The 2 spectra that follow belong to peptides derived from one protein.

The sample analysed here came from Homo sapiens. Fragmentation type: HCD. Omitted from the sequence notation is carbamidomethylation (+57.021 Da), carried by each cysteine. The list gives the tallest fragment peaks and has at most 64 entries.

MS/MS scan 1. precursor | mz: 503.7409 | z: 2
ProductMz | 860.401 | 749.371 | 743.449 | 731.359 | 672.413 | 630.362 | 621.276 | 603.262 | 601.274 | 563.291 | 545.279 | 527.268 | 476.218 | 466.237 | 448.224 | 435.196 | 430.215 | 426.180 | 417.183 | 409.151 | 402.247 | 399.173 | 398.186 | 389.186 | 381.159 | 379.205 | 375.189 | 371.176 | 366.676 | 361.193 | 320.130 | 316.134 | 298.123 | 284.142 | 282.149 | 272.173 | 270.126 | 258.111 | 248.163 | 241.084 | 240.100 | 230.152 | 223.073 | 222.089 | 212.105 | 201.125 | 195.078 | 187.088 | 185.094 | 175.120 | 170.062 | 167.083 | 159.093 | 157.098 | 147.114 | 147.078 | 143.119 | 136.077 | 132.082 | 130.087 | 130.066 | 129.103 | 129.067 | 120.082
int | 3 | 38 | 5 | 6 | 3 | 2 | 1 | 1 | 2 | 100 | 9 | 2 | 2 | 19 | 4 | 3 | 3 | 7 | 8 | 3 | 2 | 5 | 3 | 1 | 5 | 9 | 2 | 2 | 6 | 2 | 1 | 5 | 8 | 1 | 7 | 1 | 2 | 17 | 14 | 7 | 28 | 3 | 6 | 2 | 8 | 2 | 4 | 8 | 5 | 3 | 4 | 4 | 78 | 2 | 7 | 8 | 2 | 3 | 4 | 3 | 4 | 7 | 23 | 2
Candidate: EQWPSMTK (confidence 99%)
Marked peaks: 147.114 is y1, 248.163 is y2, 379.205 is y3, 466.237 is y4, 563.291 is y5, 282.149 is y5++, 749.371 is y6, 375.189 is y6++, 258.111 is b2, 129.103 is y1-H2O, 130.087 is y1-NH3, 230.152 is y2-H2O, 361.193 is y3-H2O, 448.224 is y4-H2O, 545.279 is y5-H2O, 731.359 is y6-H2O, 366.676 is y6-NH3++, 860.401 is y7-NH3, 430.215 is y7-H2O++, 240.100 is b2-H2O, 241.084 is b2-NH3, 426.180 is b3-H2O, 157.098 is PS-CO internal, 167.083 is PS-H2O internal, 185.094 is PS internal, 284.142 is WP internal, 298.123 is PSM-H2O internal, 316.134 is PSM internal, 320.130 is SMT internal, 371.176 is WPS internal, 417.183 is PSMT internal, 159.093 is imm. W

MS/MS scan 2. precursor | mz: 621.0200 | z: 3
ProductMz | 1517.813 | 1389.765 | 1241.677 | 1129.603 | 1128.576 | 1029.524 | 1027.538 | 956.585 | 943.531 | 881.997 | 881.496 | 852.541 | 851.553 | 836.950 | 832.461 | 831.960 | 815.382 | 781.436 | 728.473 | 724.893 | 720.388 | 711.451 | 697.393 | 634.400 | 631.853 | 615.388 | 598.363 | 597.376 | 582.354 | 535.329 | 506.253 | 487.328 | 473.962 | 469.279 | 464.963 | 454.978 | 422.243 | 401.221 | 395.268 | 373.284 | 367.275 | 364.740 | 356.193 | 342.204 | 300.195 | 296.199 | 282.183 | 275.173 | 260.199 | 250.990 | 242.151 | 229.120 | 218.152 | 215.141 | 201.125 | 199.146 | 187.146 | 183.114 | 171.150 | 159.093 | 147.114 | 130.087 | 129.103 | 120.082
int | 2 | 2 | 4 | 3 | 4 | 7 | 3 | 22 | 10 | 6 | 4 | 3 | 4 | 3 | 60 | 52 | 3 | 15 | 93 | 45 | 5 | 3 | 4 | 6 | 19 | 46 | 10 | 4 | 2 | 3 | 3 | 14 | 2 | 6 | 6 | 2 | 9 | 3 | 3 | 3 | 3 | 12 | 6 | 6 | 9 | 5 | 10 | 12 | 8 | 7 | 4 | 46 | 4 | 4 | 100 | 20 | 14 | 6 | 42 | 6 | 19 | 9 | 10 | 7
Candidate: VVTLWYRPPDVLFGAK (confidence 99%)
Marked peaks: 147.114 is y1, 218.152 is y2, 275.173 is y3, 422.243 is y4, 535.329 is y5, 634.400 is y6, 943.531 is y9, 631.853 is y11++, 724.893 is y12++, 781.436 is y13++, 831.960 is y14++, 881.496 is y15++, 199.146 is b2, 300.195 is b3, 129.103 is y1-H2O, 130.087 is y1-NH3, 201.125 is y2-NH3, 282.183 is b3-H2O, 395.268 is b4-H2O, 171.150 is a2, 187.146 is TL-CO internal, 215.141 is TL internal, 401.221 is TLW internal, 506.253 is WYR internal, 120.082 is imm. F, 159.093 is imm. W, 832.461 is y14++ isotope, 881.997 is y15++ isotope

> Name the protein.
Cyclin-dependent kinase 5 (CDK5, Q00535).

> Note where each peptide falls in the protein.
VVTLWYRPPDVLFGAK (162-177), EQWPSMTK (225-232).

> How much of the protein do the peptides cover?
Sequence coverage is 8% (24 of 292 residues).